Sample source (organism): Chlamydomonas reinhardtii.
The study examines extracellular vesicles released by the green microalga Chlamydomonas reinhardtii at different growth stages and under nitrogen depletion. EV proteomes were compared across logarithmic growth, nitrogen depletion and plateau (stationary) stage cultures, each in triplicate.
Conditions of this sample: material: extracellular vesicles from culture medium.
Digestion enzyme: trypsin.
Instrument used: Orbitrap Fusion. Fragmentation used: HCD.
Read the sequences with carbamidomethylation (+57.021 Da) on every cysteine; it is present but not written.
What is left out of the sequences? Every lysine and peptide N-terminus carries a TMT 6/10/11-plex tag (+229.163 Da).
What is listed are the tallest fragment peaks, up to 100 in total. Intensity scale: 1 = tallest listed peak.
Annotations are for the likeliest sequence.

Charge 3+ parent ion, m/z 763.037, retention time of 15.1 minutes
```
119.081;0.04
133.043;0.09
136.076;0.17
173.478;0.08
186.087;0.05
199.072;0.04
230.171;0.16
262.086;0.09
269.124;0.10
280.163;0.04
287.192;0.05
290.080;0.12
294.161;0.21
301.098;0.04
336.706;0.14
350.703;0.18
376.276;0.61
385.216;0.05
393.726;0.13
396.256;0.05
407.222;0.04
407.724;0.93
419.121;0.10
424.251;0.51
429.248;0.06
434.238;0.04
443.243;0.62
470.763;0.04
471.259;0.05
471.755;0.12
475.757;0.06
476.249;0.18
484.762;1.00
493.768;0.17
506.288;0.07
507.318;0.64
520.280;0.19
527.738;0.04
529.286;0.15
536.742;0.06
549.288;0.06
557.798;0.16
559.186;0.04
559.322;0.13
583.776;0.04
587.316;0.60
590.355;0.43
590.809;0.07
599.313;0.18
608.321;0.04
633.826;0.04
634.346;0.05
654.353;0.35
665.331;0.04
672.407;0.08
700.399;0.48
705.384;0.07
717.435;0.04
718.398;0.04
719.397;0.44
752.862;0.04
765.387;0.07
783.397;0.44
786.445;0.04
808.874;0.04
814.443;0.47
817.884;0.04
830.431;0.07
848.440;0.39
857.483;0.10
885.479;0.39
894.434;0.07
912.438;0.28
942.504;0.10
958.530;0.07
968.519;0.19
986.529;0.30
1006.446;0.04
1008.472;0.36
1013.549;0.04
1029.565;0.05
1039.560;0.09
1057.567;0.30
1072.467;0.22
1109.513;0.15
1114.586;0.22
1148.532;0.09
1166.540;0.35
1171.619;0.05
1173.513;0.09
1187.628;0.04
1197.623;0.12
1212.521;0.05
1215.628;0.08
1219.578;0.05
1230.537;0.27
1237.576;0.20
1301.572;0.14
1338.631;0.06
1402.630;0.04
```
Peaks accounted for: 376.28 -> y1 +K, 507.32 -> y2 +M, 654.35 -> y3 +M(+15.99), 783.40 -> y4 +E, 912.44 -> y5 +E, 1072.47 -> y6 +C, 536.74 -> y6²⁺, 1173.51 -> y7 +T, 1230.54 -> y8 +G, 1301.57 -> y9 +A, 1402.63 -> y10 +T, 287.19 -> b1 +G, 424.25 -> b2 +H, 587.32 -> b3 +Y, 294.16 -> b3²⁺, 700.40 -> b4 +L, 350.70 -> b4²⁺, 814.44 -> b5 +N, 407.72 -> b5²⁺, 885.48 -> b6 +A, 443.24 -> b6²⁺, 986.53 -> b7 +T, 493.77 -> b7²⁺, 1057.57 -> b8 +A, 529.29 -> b8²⁺, 1114.59 -> b9 +G, 557.80 -> b9²⁺, 1215.63 -> b10 +T, 608.32 -> b10²⁺, 752.86 -> b12²⁺ +CE, 590.36 -> y3-CH4SO, 719.40 -> y4-CH4SO, 765.39 -> y4-H2O, 848.44 -> y5-CH4SO, 894.43 -> y5-H2O, 1008.47 -> y6-CH4SO, 527.74 -> y6-H2O²⁺, 1109.51 -> y7-CH4SO, 1166.54 -> y8-CH4SO, 1212.52 -> y8-H2O, 1237.58 -> y9-CH4SO, 1338.63 -> y10-CH4SO, 434.24 -> b6-H2O²⁺, 968.52 -> b7-H2O, 484.76 -> b7-H2O²⁺, 1039.56 -> b8-H2O, 520.28 -> b8-H2O²⁺, 549.29 -> b9-NH3²⁺, 1197.62 -> b10-H2O, 599.31 -> b10-H2O²⁺, 396.26 -> a2, 559.32 -> a3, 672.41 -> a4, 786.45 -> a5, 857.48 -> a6, 958.53 -> a7, 1029.57 -> a8, 186.09 -> internal NA, 262.09 -> internal TC, 290.08 -> internal CE, 419.12 -> internal CEE, 133.04 -> imm. C(cam), 136.08 -> imm. Y, 230.17 -> whole tag
Top hit: GHYLNATAGTCEEM(+15.99)MK
Confidence in the match: high
Monoisotopic mass: 2286.0849 Da; Share of listed intensity explained: 87%; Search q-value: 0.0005; Source protein: Ribulose bisphosphate carboxylase large chain (rbcL, P00877); Location: 237-252; Protein's organism: Chlamydomonas reinhardtii; Order not shown by the fragments: none